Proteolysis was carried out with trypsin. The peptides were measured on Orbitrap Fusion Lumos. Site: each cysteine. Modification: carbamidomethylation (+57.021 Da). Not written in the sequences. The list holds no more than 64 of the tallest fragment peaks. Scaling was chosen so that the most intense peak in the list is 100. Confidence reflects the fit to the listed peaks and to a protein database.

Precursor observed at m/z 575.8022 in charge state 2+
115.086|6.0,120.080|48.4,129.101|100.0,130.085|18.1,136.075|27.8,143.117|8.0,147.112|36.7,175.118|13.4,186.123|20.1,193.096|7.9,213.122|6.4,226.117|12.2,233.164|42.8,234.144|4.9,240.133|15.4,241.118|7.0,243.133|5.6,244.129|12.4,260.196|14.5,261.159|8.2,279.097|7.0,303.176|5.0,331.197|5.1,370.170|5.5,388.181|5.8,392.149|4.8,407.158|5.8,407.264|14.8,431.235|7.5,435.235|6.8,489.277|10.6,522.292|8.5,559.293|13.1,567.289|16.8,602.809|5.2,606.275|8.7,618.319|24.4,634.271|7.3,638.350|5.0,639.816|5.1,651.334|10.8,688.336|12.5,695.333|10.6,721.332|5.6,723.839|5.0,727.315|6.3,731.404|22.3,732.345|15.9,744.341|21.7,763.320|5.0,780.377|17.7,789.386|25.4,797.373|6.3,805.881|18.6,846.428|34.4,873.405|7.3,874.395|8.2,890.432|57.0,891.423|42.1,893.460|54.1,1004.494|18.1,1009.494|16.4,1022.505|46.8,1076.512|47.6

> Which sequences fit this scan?
KELEEDFIK, confident

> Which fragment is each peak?
immonium F	120.08
y(1)-H2O	129.10
y(1)-NH3	130.09
y(1)	147.11
b(2)-H2O	240.13
b(2)-NH3	241.12
y(2)	260.20
y(3)	407.26
y(4)	522.29
p-NH3(2+)	567.29
y(5)	651.33
b(6)-NH3	727.32
b(6)	744.34
y(6)	780.38
b(7)-H2O	873.41
y(7)	893.46
b(8)	1004.49
y(8)	1022.51
Likely co-fragmented peptide: AAYDIEVNTR, charge 2, m/z 576.29; its peaks: y(1) 175.12, y(4) 489.28, y(5) 618.32, y(6) 731.40, y(7) 846.43, y(8) 1009.49